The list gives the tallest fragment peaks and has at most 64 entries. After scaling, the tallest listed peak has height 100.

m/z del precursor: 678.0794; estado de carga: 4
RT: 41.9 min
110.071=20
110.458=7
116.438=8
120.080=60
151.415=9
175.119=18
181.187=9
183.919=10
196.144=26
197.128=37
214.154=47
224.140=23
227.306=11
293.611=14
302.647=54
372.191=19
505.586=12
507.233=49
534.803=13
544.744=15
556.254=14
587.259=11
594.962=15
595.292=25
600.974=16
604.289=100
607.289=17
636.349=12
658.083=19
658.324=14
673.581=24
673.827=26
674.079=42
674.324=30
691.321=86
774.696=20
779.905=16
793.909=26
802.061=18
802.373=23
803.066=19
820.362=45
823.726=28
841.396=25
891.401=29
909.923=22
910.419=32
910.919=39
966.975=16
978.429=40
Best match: QLFM[Oxidation]ELLHQRPGHQSAESPSMNR
Confidence: good
PTMs: oxidation on M4; Mass error: -1.0 ppm
Ions assigned:
- y(5), 604.29
- y(6), 691.32
- imm. F, 120.08
- y(5) 2+, 302.65
- y(4), 507.23
- a(2), 214.15
- y(7), 820.36
- precursor-NH3 4+ iso1, 674.08
- y(9), 978.43
- y(16) 2+ iso2, 910.92
- y(16) 2+ iso1, 910.42
- precursor-NH3 4+ iso2, 674.32
- y(8), 891.40
- precursor-NH3 4+, 673.83
- y(15) 2+, 841.40
- precursor-H2O 4+, 673.58
- b(2)-H2O, 224.14
- y(16) 2+, 909.92
- imm. H, 110.07
- b(3)-NH3, 372.19
- y(1), 175.12
- y(10)-H2O 2+, 544.74
- y(5)-NH3, 587.26

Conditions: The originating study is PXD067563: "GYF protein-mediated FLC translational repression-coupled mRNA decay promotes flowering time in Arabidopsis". Taxon: Arabidopsis thaliana. Experimental condition: material: seedlings; time: 1 week old; genotype: gyf-1 complemented with pGYF1-GYF1-GFP; treatment: GFP-Trap pull-down; extract: GFP-Trap immunoprecipitate, on-bead digest. Digestion enzyme: trypsin. Spectra were acquired by HCD fragmentation; the instrument was Orbitrap Eclipse.